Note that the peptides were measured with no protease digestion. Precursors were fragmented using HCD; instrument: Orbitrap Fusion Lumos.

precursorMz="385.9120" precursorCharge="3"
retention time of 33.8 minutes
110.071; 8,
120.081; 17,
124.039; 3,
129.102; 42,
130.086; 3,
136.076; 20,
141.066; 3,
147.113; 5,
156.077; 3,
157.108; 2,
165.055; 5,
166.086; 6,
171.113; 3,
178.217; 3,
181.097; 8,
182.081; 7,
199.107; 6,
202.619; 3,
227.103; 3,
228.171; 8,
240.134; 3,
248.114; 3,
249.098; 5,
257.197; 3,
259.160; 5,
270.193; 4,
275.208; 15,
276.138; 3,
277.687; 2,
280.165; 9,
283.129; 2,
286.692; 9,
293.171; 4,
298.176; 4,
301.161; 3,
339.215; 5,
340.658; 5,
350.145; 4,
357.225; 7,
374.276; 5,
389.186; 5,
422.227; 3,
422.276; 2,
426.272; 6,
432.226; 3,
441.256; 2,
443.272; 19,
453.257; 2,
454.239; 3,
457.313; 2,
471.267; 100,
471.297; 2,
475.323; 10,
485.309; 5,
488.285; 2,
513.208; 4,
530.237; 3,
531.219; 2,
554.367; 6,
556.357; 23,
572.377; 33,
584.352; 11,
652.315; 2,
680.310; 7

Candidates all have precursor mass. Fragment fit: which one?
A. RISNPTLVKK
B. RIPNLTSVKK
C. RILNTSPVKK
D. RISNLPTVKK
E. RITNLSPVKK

D
b and y ions with a match: 7 for A, 5 for B, 5 for C, 10 for D and 5 for E.

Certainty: 99%
Fragment ions:
129.102  y1-H2O
130.086  y1-NH3
147.113  y1
171.113  PT-CO internal
181.097  PT-H2O internal
199.107  PT internal
228.171  VK internal
257.197  y2-H2O
270.193  b2
275.208  y2
277.687  y5-H2O^2
280.165  PTV-H2O internal
286.692  y5^2
298.176  PTV internal
339.215  b3-H2O
357.225  b3
374.276  y3
426.272  PTVK internal
443.272  a4
453.257  b4-H2O
454.239  b4-NH3
457.313  y4-H2O
471.267  b4
475.323  y4
554.367  y5-H2O
556.357  a5
572.377  y5
584.352  b5